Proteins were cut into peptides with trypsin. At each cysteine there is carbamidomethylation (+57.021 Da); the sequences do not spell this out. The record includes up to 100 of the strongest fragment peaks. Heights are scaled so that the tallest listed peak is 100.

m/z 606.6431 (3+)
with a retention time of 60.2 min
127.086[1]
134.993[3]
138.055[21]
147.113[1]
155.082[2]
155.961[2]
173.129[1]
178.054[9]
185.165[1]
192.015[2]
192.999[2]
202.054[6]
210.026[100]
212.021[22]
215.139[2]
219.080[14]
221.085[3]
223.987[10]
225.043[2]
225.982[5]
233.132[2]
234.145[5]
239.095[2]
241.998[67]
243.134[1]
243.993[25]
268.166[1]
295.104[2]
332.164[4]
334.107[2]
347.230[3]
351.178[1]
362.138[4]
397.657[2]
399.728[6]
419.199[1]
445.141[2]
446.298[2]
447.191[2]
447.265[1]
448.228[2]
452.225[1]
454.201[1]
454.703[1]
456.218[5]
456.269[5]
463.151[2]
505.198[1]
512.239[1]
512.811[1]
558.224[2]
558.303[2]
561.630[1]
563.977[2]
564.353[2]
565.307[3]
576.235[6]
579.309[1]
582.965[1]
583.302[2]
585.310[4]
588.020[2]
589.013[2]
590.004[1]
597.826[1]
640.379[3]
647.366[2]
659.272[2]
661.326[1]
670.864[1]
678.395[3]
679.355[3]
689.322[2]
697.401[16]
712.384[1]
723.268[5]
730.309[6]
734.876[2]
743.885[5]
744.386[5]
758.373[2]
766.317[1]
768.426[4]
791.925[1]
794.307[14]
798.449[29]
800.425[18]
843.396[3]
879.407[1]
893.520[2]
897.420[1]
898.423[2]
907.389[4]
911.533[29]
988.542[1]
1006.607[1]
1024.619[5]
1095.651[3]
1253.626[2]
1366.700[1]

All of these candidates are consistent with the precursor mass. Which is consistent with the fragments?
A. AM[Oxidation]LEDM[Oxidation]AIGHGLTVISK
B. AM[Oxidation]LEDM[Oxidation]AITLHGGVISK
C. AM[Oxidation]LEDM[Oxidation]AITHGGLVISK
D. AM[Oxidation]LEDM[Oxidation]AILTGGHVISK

D = AM[Oxidation]LEDM[Oxidation]AILTGGHVISK.

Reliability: very high, 99%
Fragment ions: y1 (147.113), b2-CH4SO (155.082), y4-NH3^2+ (215.139), b2 (219.080), y2 (234.145), b3-CH4SO (268.166), b3 (332.164), internal DM[Oxidation]A (334.107), y3 (347.230), internal GGHV (351.178), y8^2+ (399.728), y4 (446.298), internal DM[Oxidation]AI (447.191), y9-H2O^2+ (447.265), y9^2+ (456.269), internal EDM[Oxidation]A (463.151), internal M[Oxidation]LED (505.198), b5-CH4SO (512.239), y10^2+ (512.811), b5-H2O (558.224), b5 (576.235), y16^3+ (582.965), y16^3+ iso1 (583.302), precursor-CH4SO^3+ (585.310), y6 (640.379), y13-CH4SO^2+ (647.366), b6-CH4SO (659.272), y13^2+ (679.355), y7 (697.401), b6 (723.268), b7-CH4SO (730.309), y14-H2O^2+ (734.876), y14^2+ (743.885), y14^2+ iso1 (744.386), a7 (766.317), y15-CH4SO^2+ (768.426), b7 (794.307), y8 (798.449), y15^2+ (800.425), b8-CH4SO (843.396), y9-H2O (893.520), b8 (907.389), y9 (911.533), y10-H2O (1006.607), y10 (1024.619), y11 (1095.651)